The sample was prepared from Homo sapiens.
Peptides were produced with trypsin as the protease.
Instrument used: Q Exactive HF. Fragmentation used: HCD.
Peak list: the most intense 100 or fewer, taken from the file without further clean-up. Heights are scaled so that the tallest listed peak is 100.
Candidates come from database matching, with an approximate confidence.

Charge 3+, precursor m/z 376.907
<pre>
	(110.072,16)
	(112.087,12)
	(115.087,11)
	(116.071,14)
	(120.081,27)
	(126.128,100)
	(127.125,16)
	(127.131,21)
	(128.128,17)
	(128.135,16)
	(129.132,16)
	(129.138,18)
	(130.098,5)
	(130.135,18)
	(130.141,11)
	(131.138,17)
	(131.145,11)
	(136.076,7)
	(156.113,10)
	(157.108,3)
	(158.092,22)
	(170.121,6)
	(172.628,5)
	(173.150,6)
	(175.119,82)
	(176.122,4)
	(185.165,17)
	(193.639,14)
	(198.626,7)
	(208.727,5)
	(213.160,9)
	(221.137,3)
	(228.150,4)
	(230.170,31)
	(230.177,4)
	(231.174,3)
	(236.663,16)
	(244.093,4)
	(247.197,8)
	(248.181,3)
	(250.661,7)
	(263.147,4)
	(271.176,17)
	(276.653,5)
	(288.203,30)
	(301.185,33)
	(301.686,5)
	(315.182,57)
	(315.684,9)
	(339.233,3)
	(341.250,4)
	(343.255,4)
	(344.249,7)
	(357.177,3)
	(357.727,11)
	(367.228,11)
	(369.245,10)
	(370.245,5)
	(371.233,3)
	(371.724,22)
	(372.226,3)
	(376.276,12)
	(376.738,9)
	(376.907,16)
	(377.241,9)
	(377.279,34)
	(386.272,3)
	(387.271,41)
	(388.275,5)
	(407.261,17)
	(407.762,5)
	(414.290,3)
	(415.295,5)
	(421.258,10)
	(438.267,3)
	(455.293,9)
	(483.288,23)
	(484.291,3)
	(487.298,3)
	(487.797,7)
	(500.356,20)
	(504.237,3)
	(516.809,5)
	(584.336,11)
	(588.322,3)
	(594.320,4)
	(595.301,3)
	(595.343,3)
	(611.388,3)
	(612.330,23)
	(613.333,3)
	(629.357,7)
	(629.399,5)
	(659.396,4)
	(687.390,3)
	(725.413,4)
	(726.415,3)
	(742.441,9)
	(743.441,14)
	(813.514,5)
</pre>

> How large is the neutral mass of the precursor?
The neutral mass is 1127.699 Da, from (m/z − 1.00728) × 3.

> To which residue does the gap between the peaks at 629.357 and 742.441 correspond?
Gap of 113.084 observed, consistent with residue mass 113.084 for leucine or isoleucine (L/I).

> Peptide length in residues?
Peptide length = 7 residues.

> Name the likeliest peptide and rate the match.
(+229.16)-RNELVIR, secure

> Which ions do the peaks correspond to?
  112.09 R-NH3 immonium
  126.13 tag reporter
  127.13 tag reporter
  127.13 tag reporter
  128.13 tag reporter
  128.14 tag reporter
  129.13 tag reporter
  129.14 tag reporter
  130.14 tag reporter
  130.14 tag reporter
  131.14 tag reporter
  131.15 tag reporter
  157.11 y1-H2O
  158.09 y1-NH3
  175.12 y1
  176.12 y1+i
  185.17 int. LV-CO
  193.64 b1^2
  213.16 int. LV
  230.17 intact tag
  231.17 intact tag+i
  244.09 int. NE
  250.66 b2^2
  271.18 y2-NH3
  288.20 y2
  315.18 b3^2
  315.68 b3^2+i
  357.18 int. NEL
  371.23 parent-NH3^3
  371.72 b4^2
  372.23 b4^2+i
  376.91 parent^3
  377.24 parent^3+i
  386.27 b1
  387.27 y3
  388.28 y3+i
  421.26 b5^2
  483.29 b2-NH3
  484.29 b2-NH3+i
  500.36 y4
  611.39 y5-H2O
  612.33 b3-NH3
  613.33 b3-NH3+i
  629.36 b3
  629.40 y5
  725.41 b4-NH3
  726.42 b4-NH3+i
  742.44 b4
  743.44 y6

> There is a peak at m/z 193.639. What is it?
The ion b1^2 gives the peak at m/z 193.639; it corresponds to the first residue (R), charge 2+.